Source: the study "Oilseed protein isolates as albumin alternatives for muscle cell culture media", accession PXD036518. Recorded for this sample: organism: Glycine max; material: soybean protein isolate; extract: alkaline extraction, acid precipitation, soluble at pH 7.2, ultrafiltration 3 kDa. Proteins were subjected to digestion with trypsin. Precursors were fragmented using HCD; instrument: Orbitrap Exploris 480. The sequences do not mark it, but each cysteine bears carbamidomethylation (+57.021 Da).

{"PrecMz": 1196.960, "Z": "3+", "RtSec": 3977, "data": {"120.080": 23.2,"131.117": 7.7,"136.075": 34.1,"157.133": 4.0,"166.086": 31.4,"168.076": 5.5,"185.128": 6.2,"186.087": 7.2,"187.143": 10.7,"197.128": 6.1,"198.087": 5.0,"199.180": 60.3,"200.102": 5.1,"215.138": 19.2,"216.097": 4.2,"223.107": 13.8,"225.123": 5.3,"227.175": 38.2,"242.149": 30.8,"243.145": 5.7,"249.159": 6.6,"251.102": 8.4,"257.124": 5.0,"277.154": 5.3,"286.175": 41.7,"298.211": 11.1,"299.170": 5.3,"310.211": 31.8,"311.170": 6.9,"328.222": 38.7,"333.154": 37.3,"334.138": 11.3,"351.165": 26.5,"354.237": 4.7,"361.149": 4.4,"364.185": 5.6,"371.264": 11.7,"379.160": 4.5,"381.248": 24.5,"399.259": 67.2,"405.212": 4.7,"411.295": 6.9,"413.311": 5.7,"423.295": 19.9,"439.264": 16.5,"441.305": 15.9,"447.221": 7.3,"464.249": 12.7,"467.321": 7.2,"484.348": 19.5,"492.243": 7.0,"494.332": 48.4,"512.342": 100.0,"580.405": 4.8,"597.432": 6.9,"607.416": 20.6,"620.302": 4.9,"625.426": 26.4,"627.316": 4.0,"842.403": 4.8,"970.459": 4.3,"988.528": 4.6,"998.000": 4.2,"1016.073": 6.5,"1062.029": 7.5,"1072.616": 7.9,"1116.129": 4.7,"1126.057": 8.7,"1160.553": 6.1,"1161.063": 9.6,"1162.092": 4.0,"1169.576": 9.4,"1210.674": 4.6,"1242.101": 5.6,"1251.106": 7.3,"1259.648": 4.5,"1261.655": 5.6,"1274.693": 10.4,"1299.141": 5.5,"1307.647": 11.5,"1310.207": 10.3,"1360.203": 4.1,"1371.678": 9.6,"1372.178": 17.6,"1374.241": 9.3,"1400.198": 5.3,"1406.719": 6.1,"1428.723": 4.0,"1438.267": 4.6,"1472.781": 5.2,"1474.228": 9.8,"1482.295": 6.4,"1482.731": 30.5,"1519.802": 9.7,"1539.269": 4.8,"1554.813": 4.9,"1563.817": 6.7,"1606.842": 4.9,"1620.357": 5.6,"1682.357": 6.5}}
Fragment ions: imm(F) (120.080), imm(Y) (136.075), LA-CO internal (157.133), y(1) (166.086), LA internal (185.128), QG internal (186.087), IT-CO internal (187.143), PV internal (197.128), QS-H2O internal (198.087), a(2) (199.180), AQ internal (200.102), IT internal (215.138), QS internal (216.097), y(2) (223.107), b(2) (227.175), LQ internal (242.149), NK internal (243.145), YL-CO internal (249.159), SY internal (251.102), QQ internal (257.124), YL internal (277.154), TLA internal (286.175), LAI internal (298.211), LQG internal (299.170), b(3)-H2O (310.211), PVN internal (311.170), b(3) (328.222), y(3)-H2O (333.154), y(3)-NH3 (334.138), y(3) (351.165), QSY-H2O internal (361.149), SYL internal (364.185), QSY internal (379.160), AIPV internal (381.248), ITLA internal (399.259), YLQ internal (405.212), a(4) (413.311), b(4)-H2O (423.295), PVNK internal (439.264), b(4) (441.305), y(4)-NH3 (447.221), y(4) (464.249), a(5) (484.348), QSYL internal (492.243), b(5)-H2O (494.332), b(5) (512.342), a(6) (597.432), b(6)-H2O (607.416), b(6) (625.426), y(5) (627.316), y(7) (842.403), y(8) (970.459), b(18) 2+ (1016.073), b(19) 2+ (1072.616), b(20) 2+ (1116.129), b(23) 2+ (1274.693), b(24) 2+ (1310.207), b(25) 2+ (1374.241), b(26) 2+ (1438.267), b(27)-H2O 2+ (1472.781), y(26) 2+ (1482.731), y(27) 2+ (1539.269), b(28)-NH3 2+ (1554.813)
Proposed peptides:
* LITLAIPVNKPGRFESFFLSSTEAQQSYLQGF	confident
Chemical formula: C167H254N40O48
Calculated mass: 3587.8664 Da
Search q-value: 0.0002
Precursor neutral mass: 3587.858 Da